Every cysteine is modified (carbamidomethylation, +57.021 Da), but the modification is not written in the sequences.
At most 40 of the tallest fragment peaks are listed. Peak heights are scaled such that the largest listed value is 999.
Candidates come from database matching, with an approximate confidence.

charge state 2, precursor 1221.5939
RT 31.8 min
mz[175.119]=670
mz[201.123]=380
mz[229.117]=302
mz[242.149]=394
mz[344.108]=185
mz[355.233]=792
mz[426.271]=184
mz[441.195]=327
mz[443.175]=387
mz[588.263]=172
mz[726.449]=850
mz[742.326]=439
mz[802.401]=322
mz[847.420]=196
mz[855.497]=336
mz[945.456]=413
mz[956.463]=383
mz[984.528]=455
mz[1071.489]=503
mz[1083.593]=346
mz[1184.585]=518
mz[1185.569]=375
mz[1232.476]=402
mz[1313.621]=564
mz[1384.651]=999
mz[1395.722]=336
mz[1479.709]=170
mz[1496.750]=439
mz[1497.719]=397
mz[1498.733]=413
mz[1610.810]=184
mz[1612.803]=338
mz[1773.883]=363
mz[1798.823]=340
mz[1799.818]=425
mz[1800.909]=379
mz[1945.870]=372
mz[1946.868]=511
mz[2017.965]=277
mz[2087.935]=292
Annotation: {"742.33": "y6", "956.46": "y8", "1071.49": "y9", "1184.59": "y10", "1313.62": "y11", "1384.65": "y12", "1497.72": "y13", "1798.82": "y16", "1945.87": "y17", "2087.94": "y19", "355.23": "b3", "426.27": "b4", "945.46": "b9", "1479.71": "y13-H2O", "1498.73": "y13 13C", "1799.82": "y16 13C", "1946.87": "y17 13C"}
Best candidate: [+42.0106]-LAKAAFDDAIAELDTLSEESYK
Estimated confidence: 90%
Next best: LAK[+42.0106]AAFDDAIAELDTLSEESYK (confidence 10%)
Mods: acetylation on the N-terminus
Formula: C108H168N24O40
Calculated mass: 2441.1850 Da
Precursor error: -4.8 ppm
Matched intensity: 48%
Bond coverage: 11 of 21
Protein: 14-3-3 protein epsilon (YWHAE, P62258)
Protein positions: 194-215
Measured neutral mass: 2441.173 Da

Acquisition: Sample origin: Homo sapiens. A COFRADIC protocol is applied to enrich ubiquitinated peptides from a native human Jurkat cell lysate and map endogenous ubiquitination sites without tagged ubiquitin or remnant antibodies. A single lysate was processed and its COFRADIC fractions were analysed separately by LC-MS/MS. The sample: run type: fraction series; strain: Jurkat; material: cell lysate; extract: ubiquitinated peptides (COFRADIC enrichment); method: Q Exactive. Proteins were digested with trypsin. Fragmentation type: HCD.